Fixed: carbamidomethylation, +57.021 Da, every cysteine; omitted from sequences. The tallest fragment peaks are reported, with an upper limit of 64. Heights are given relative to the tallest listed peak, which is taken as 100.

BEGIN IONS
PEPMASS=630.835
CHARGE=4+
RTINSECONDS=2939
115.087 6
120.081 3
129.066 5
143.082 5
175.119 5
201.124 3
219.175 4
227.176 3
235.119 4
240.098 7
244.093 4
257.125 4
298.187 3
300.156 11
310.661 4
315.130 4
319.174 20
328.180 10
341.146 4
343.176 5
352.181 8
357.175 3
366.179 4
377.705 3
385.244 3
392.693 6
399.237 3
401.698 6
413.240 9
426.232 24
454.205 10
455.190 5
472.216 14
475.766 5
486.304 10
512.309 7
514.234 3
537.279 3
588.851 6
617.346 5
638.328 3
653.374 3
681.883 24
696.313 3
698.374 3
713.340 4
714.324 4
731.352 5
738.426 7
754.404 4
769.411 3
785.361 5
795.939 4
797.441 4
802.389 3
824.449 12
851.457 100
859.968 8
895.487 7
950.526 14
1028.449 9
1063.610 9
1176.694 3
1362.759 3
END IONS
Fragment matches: y7 (851.457); y7^2+ (426.232); y12^2+ (681.883); y8 (950.526); y15^2+ (824.449); IGE internal (300.156); y4 (486.304); IGEL internal (413.240); y9 (1063.610); y16^2+ (859.968); y17^2+ (895.487); y13^2+ (738.426); y10^2+ (588.851); AA-CO internal (115.087); y5 (617.346); AA internal (143.082); y8^2+ (475.766); AG internal (129.066); y1 (175.119); y14^2+ (795.939); AGD internal (244.093); AAGD internal (315.130); PH internal (235.119); y6 (754.404); y11^2+ (653.374); y10 (1176.694); y6^2+ (377.705); LL internal (227.176); y12 (1362.759); AGDI internal (357.175)
Possible sequences:
- GGSGGRKMAAGDIGELLVPHMPTIR (0.99)
Mods: none; Calculated mass: 2519.3101 Da; Matched intensity: 63%; Backbone bonds with an ion: 15 of 24; From protein: Ubiquitin carboxyl-terminal hydrolase 13 (USP13, Q92995); Position in protein: 12-36; Order taken from the database: G1-M8, P22-I24

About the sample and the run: Biological source: Homo sapiens. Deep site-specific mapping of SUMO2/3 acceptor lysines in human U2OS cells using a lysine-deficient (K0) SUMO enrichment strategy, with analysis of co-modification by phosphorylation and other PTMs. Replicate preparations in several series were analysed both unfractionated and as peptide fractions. Experimental condition: strain: U2OS; material: cells; method: Q Exactive HF; fraction: F5. Fragmentation type: HCD.